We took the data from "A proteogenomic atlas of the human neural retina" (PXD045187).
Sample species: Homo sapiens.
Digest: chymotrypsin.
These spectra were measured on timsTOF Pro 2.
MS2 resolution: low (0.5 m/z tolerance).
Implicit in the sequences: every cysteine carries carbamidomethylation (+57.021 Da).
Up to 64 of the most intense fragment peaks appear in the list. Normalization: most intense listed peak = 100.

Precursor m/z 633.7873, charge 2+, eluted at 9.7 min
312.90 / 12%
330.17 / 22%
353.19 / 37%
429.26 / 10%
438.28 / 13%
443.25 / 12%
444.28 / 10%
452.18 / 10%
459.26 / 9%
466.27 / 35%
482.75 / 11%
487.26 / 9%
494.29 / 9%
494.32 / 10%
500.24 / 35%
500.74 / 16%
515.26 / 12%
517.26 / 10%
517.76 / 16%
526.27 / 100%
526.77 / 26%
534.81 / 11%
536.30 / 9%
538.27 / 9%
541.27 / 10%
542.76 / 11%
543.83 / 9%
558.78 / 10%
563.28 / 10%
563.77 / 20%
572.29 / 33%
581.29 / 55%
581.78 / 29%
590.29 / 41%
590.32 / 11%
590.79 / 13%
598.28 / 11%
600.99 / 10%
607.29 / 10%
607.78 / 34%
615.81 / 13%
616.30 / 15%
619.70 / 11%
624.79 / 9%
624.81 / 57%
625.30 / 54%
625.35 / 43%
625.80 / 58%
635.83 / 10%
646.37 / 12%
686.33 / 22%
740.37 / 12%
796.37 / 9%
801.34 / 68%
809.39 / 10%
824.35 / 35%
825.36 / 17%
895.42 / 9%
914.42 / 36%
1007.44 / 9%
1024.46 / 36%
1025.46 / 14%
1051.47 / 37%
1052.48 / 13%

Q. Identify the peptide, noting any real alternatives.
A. SQHLDNEISHS
Assignment confidence: confident
Other possibilities: nothing close

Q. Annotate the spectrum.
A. 526.27 = y9++; 801.34 = y7; 624.81 = precursor-H2O++; 581.29 = b5; 590.29 = y10++; 353.19 = b3; 1051.47 = y9; 914.42 = y8; 1024.46 = b9; 824.35 = b7; 466.27 = b4; 572.29 = y5; 686.33 = y6; 330.17 = y3; 825.36 = b7 isotope; 1025.46 = b9 isotope; 1052.48 = y9 isotope; 438.28 = a4; 443.25 = y4; 563.28 = b5-H2O; 1007.44 = b9-NH3